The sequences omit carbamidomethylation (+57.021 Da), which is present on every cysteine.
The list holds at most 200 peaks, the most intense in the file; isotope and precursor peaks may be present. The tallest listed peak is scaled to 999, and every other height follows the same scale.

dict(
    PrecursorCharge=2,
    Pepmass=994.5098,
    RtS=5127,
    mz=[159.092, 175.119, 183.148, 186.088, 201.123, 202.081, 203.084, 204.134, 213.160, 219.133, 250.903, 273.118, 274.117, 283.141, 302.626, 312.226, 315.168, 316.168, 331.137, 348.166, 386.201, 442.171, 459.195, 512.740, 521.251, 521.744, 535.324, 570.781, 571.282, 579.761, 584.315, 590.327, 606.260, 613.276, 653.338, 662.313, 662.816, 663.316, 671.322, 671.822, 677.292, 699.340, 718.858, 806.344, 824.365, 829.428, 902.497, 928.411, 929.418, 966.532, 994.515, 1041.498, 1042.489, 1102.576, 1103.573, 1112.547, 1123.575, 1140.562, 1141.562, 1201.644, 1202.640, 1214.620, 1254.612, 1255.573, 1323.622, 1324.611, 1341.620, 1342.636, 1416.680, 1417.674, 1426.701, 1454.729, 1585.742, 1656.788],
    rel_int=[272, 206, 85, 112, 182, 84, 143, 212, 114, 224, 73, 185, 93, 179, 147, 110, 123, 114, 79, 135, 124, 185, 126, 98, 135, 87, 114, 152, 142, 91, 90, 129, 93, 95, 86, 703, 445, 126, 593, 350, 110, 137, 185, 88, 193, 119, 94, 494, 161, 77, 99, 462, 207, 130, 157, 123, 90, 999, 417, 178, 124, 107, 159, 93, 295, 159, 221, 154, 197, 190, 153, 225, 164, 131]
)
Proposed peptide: ALRENDNDIVNSIMALSI
Match probability: 0.99
Modifications: none
Formula: C83H142N24O30S
Monoisotopic mass: 1987.0044 Da
Error: +0.3 ppm
Share of listed intensity explained: 57%
Backbone bonds with an ion: 11 of 17
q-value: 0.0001
Source protein: Nascent polypeptide-associated complex subunit alpha (ASPBRDRAFT_46374, A0A1L9UBL5)
Species: Aspergillus brasiliensis
Measured neutral mass: 1987.005 Da
Assignments: 219.133 y2, 584.315 b5, 699.340 b6, 928.411 b8, 1041.498 b9, 521.251 b9^2, 1140.562 b10, 570.781 b10^2, 1254.612 b11, 1341.620 b12, 671.322 b12^2, 1454.729 b13, 1585.742 b14, 1656.788 b15, 201.123 y2-H2O, 512.740 b9-NH3^2, 1323.622 b12-H2O, 662.313 b12-H2O^2, 718.858 b13-H2O^2, 202.081 NS internal, 203.084 MA internal, 213.160 IV internal, 315.168 NSI internal, 316.168 IMA internal, 571.282 b10^2 M+1, 662.816 b12-H2O^2 M+1, 663.316 b12-H2O^2 M+2, 671.822 b12^2 M+1, 929.418 b8 M+1, 1141.562 b10 M+1
Probably co-isolated: WSGQIFEPVDYMAFIGK (2+, m/z 994.49): 204.134 y2, 274.117 b2, 331.137 b3, 459.195 b4, 535.324 y5, 829.428 y7, 1416.680 y12

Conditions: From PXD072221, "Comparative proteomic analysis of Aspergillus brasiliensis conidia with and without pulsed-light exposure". Origin (species): Aspergillus brasiliensis CBS 101740. Sample conditions: strain: CBS 101740; material: conidia; treatment: pulsed light; dose: 1.24 J/cm2. The protease here was trypsin. The data come from Q Exactive HF.